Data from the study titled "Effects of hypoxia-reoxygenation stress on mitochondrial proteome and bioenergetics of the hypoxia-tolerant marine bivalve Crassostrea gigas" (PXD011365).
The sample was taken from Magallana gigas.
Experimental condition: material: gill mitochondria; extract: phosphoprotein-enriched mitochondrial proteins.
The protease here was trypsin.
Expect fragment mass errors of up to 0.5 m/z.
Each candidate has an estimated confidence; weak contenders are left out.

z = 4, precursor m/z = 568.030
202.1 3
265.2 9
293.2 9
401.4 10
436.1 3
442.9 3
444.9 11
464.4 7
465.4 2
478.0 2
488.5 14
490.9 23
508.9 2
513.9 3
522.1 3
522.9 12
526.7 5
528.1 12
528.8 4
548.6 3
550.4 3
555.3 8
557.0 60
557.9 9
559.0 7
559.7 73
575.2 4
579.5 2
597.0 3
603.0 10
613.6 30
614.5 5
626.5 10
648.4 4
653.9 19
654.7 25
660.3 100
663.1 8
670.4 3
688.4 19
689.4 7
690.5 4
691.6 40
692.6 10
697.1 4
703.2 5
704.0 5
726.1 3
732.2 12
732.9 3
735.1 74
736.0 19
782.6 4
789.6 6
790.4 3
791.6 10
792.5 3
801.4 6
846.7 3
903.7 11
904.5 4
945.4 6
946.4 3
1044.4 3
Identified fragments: 557.0 y9^2, 613.6 y10^2, 663.1 y11^2, 691.6 y12^2, 735.1 y13^2, 791.6 y14^2, 575.2 b6, 801.4 b8, 401.4 b8^2, 444.9 b9^2, 945.4 b10, 1044.4 b11, 522.9 b11^2, 579.5 b12^2, 732.2 b15^2, 653.9 y11-18^2, 670.4 b7-18, 528.1 y14^3 or y8^2, 688.4 b7 or y5-18, 946.4 b10+i
Hits:
1. C[+57.0215]GGQGDLLSGVLGTFTHWAHR [0.99]
Modifications: carbamidomethylation on C1
Chemical formula: C99H149N31O29S
Share of listed intensity explained: 44%
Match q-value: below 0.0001
From protein: ATP-dependent (S)-NAD(P)H-hydrate dehydratase (A0A8W8LG65)
Species: Magallana gigas
Neutral mass: 2268.091 Da
Residues whose order the peaks leave open: C1-D6, G13-F15, T16-R21